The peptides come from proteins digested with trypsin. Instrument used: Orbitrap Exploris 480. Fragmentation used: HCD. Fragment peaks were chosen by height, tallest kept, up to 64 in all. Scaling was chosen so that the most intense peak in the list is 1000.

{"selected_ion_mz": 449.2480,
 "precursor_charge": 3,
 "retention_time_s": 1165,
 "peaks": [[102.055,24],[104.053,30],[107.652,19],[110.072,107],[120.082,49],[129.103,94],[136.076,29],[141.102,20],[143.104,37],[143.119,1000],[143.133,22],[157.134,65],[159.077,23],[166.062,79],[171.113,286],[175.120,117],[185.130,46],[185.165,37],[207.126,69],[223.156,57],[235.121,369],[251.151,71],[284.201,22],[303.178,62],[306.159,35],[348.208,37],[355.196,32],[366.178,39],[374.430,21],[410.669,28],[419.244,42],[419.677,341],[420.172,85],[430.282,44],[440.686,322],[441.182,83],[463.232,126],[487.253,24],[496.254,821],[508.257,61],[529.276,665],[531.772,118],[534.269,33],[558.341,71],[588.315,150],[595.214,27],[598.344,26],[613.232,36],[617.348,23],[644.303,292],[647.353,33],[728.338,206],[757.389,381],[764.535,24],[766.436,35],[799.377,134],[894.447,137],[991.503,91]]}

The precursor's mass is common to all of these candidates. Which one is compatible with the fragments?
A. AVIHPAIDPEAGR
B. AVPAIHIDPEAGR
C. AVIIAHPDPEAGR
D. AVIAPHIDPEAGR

Answer: D, AVIAPHIDPEAGR.

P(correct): 99%
Labelled peaks:
- a2, 143.119
- y9++, 496.254
- y5, 529.276
- y7, 757.389
- int PH, 235.121
- y6, 644.303
- b2, 171.113
- y11++, 588.315
- y8, 894.447
- int PHID, 463.232
- y10++, 531.772
- y1, 175.120
- imm. H, 110.072
- y9, 991.503
- int HI, 251.151
- int PH-CO, 207.126
- int IA-CO, 157.134
- y3, 303.178
- int HI-CO, 223.156
- int IA, 185.130
- int IAPH, 419.244
- int HID, 366.178
- int PHI, 348.208
- int APH, 306.159
- imm. E, 102.055
- y9-H2O++, 487.253
- b3, 284.201